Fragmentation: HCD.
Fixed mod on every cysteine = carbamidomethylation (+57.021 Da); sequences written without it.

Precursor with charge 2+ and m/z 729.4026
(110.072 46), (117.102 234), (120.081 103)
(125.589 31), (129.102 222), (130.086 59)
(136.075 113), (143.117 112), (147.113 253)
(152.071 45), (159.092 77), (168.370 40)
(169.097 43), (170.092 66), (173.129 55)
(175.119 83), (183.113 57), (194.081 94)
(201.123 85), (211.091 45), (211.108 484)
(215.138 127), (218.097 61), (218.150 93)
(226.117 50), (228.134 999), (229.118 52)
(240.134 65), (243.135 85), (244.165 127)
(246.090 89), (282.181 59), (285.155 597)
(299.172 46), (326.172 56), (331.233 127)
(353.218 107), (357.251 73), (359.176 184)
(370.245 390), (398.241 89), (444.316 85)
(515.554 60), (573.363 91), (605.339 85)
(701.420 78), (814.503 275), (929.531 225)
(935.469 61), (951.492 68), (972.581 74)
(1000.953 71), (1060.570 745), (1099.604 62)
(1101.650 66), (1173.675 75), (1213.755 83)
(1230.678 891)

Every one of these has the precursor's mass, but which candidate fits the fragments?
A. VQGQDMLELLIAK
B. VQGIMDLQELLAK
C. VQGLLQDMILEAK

B, that is, VQGIMDLQELLAK. Matches among the b and y ions: 8 for A, 13 for B and 9 for C.

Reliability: secure
Explained peaks: y1-H2O = 129.102, y1-NH3 = 130.086, y1 = 147.113, y2-NH3 = 201.123, b2-NH3 = 211.108, internal-EL-CO = 215.138, y2 = 218.150, b2 = 228.134, internal-DL = 229.118, internal-EL = 243.135, b3 = 285.155, internal-QGI = 299.172, y3 = 331.233, a4 = 370.245, b4 = 398.241, y4 = 444.316, y5 = 573.363, y6 = 701.420, y7 = 814.503, y8 = 929.531, y9 = 1060.570, y11 = 1230.678